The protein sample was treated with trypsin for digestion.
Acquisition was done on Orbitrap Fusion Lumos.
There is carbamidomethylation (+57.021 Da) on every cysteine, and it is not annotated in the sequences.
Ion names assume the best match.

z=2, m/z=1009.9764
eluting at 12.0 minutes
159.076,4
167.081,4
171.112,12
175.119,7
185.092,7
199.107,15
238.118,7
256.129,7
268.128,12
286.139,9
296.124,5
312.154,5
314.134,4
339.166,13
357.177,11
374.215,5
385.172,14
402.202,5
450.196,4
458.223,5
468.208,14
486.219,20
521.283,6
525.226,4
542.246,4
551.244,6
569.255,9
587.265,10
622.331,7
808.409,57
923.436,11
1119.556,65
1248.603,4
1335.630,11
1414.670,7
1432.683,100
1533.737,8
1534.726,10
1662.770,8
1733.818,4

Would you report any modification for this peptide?
Modifications to report: none.

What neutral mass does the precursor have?
The value is 2017.938 Da, the product of (m/z − 1.00728) and 2.

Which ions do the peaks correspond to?
175.12 y1 +R, 374.22 y3 +AQ, 521.28 y4 +F, 622.33 y5 +T, 808.41 y6 +W, 923.44 y7 +D, 1119.56 y9 +PV, 1248.60 y10 +E, 1335.63 y11 +S, 1432.68 y12 +P, 1533.74 y13 +T, 1662.77 y14 +E, 1733.82 y15 +A, 199.11 b2 +TP, 286.14 b3 +S, 357.18 b4 +A, 486.22 b5 +E, 587.27 b6 +T, 1414.67 y12-H2O, 268.13 b3-H2O, 339.17 b4-H2O, 468.21 b5-H2O, 569.26 b6-H2O, 171.11 a2, 458.22 a5, 159.08 int(SA), 167.08 int(PS-H2O), 185.09 int(PS), 238.12 int(PSA-H2O), 256.13 int(PSA), 296.12 int(PSE-H2O), 312.15 int(PVD), 314.13 int(PSE), 385.17 int(PSAE)

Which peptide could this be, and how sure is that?
TPSAETPSEPVDWTFAQR
ID confidence: 99%